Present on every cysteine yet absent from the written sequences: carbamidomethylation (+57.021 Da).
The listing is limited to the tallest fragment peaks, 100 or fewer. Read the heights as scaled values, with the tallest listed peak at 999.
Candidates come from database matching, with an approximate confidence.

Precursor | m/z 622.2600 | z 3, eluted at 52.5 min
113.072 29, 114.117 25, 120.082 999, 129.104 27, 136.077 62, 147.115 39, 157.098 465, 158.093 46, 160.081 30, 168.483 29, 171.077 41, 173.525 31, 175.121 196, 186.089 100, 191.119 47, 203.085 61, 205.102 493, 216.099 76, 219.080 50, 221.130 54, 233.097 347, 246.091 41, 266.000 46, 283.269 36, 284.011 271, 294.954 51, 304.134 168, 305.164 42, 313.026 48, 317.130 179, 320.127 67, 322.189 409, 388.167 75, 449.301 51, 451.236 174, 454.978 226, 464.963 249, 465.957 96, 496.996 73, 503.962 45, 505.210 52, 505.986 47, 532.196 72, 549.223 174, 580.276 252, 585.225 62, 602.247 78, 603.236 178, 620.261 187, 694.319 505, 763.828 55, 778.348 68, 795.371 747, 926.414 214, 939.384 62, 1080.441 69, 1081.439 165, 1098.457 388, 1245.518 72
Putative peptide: TMAMNAFGDMTNEEFR
Match confidence: 0.99
Other possibilities: nothing close
Precursor error: -0.4 ppm; Matched intensity: 74%; Bond coverage: 12 of 15; Taxon: Homo sapiens
Ion assignments:
120.082 imm F
158.093 y1-NH3+
175.121 y1+
186.089 int NA
203.085 int MA
205.102 a2+
216.099 int TN
233.097 b2+
246.091 int MN
304.134 b3+
305.164 y2-NH3+
317.130 int AMN
320.127 int FGD
322.189 y2+
388.167 int AMNA
451.236 y3+
532.196 b5-NH3+
549.223 b5+
580.276 y4+
602.247 b6-H2O+
603.236 b6-NH3+
620.261 b6+
694.319 y5+
778.348 y6-NH3+
795.371 y6+
926.414 y7+
939.384 b9+
1080.441 y9-H2O+
1081.439 y9-NH3+
1098.457 y9+
1245.518 y10+

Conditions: The analysed material came from Homo sapiens. Fragmentation used: HCD.